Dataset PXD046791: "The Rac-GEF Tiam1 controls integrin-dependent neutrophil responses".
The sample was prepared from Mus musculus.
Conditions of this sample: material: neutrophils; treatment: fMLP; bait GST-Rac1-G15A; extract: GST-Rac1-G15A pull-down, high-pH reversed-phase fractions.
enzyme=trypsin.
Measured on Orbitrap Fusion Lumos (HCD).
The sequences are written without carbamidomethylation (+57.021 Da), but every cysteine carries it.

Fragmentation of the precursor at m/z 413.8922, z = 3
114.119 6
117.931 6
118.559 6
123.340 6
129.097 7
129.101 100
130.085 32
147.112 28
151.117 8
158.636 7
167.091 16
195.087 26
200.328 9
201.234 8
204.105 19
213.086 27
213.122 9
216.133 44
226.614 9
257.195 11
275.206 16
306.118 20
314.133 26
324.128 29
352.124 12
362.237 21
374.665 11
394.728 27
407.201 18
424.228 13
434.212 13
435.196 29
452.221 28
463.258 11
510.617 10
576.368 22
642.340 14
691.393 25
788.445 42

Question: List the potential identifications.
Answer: KEGHPDTLSKK 99%

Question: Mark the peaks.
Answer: {"129.101": "y1-H2O", "216.133": "SK internal", "788.445": "y7", "130.085": "y1-NH3", "324.128": "EGH internal", "435.196": "b4-NH3", "452.221": "b4", "147.112": "y1", "394.728": "y7++", "213.086": "PD internal", "195.087": "GH internal", "314.133": "PDT internal", "691.393": "y6", "576.368": "y5", "362.237": "y3", "306.118": "EGH-H2O internal", "275.206": "y2", "167.091": "GH-CO internal", "642.340": "PDTLSK internal", "424.228": "a4", "434.212": "b4-H2O", "374.665": "b7-NH3++", "463.258": "y8++", "257.195": "y2-H2O", "226.614": "b4++"}

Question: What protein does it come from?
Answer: Protein S100-A9 (S100a9, P31725), residues 26 to 36.

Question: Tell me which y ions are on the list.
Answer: y1, y2, y3, y5, y6, y7 and y8.

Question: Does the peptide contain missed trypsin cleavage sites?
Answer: 2 found, after K1 and K10.